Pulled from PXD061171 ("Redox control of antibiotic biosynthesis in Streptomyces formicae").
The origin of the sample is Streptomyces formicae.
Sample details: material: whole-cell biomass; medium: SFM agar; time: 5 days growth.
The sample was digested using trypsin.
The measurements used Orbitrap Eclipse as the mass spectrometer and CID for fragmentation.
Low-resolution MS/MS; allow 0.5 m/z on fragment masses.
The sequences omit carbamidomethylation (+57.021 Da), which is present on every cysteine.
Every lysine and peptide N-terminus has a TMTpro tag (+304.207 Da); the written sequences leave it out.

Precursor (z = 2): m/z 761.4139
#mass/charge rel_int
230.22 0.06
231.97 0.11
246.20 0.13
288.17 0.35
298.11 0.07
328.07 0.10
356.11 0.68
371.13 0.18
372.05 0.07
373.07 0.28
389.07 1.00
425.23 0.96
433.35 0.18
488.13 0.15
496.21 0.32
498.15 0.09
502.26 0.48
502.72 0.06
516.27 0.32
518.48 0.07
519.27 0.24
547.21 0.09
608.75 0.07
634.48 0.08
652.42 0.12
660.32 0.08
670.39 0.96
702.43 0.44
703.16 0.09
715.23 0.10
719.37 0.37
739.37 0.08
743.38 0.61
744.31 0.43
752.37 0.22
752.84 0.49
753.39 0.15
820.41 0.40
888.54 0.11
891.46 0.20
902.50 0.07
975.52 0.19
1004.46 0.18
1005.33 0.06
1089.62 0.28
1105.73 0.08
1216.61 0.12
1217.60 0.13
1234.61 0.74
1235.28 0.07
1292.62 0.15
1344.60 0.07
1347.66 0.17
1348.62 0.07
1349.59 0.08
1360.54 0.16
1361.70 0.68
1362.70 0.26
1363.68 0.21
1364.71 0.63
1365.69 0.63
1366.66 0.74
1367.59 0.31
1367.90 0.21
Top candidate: QNSGEALTELR
Conf.: 99%
Modifications: only the fixed ones | Chemical formula: C57[13C]7H109N17[15N]2O23 | Theoretical neutral mass: 1520.8119 Da | Precursor error: +0.9 ppm | Protein match: histidine kinase (KY5_2210, A0A291Q6Q2) | Species: Streptomyces formicae | Precursor neutral mass: 1520.813 Da | Residues whose order the peaks leave open: G4-E5
Identified fragments: 288.17 is y2 | 433.35 is b1 | 518.48 is y4 | 519.27 is a2 | 547.21 is b2 | 634.48 is b3 | 702.43 is y6 | 752.84 is parent-18^2 | 820.41 is b5 | 888.54 is y8 | 891.46 is b6 | 975.52 is y9 | 1004.46 is b7 | 1005.33 is b7 M+1 | 1089.62 is y10 | 1105.73 is b8 | 1216.61 is b9-18 | 1217.60 is b9-17 | 1234.61 is b9 | 1347.66 is b10 | 1348.62 is b10 M+1